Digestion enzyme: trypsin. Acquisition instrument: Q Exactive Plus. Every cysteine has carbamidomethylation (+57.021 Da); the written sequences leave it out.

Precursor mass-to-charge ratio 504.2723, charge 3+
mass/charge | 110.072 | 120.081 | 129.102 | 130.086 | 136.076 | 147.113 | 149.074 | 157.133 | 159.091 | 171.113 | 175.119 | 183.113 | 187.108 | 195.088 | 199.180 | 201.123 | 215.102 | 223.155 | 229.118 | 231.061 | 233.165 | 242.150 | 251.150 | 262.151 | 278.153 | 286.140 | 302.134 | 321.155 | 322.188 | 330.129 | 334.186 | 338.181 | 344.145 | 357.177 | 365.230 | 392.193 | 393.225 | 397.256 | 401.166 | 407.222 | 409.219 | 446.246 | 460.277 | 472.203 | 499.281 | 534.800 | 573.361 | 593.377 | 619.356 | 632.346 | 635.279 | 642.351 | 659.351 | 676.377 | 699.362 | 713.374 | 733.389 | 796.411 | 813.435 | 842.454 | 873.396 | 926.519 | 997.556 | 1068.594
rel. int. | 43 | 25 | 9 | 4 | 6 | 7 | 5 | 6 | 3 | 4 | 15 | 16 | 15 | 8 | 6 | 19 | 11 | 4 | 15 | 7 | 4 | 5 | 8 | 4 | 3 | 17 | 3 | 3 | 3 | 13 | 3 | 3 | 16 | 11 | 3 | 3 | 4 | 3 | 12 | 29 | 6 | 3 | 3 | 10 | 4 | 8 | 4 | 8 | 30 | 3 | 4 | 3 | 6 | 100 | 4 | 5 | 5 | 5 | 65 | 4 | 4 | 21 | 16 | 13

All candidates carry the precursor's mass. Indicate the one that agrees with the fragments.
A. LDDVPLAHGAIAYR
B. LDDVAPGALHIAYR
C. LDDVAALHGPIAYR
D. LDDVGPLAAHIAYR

C; LDDVAALHGPIAYR. Counting the matched b and y ions gives 8 for A, 11 for B, 15 for C and 9 for D.

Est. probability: 0.99
Fragment assignments: H immonium = 110.072; Y immonium = 136.076; VA internal = 171.113; y1 = 175.119; DV-CO internal = 187.108; HG internal = 195.088; a2 = 201.123; DV internal = 215.102; LH-CO internal = 223.155; b2 = 229.118; DD internal = 231.061; VAA internal = 242.150; LH internal = 251.150; DVA internal = 286.140; y2-NH3 = 321.155; ALH internal = 322.188; DDV internal = 330.129; y2 = 338.181; b3 = 344.145; DVAA internal = 357.177; y3-NH3 = 392.193; AALH internal = 393.225; DDVA internal = 401.166; y7^2 = 407.222; y3 = 409.219; y9^2 = 499.281; y10^2 = 534.800; y5 = 619.356; y6-NH3 = 659.351; y6 = 676.377; y13^2 = 699.362; y7-NH3 = 796.411; y7 = 813.435; y8 = 926.519; y9 = 997.556; y10 = 1068.594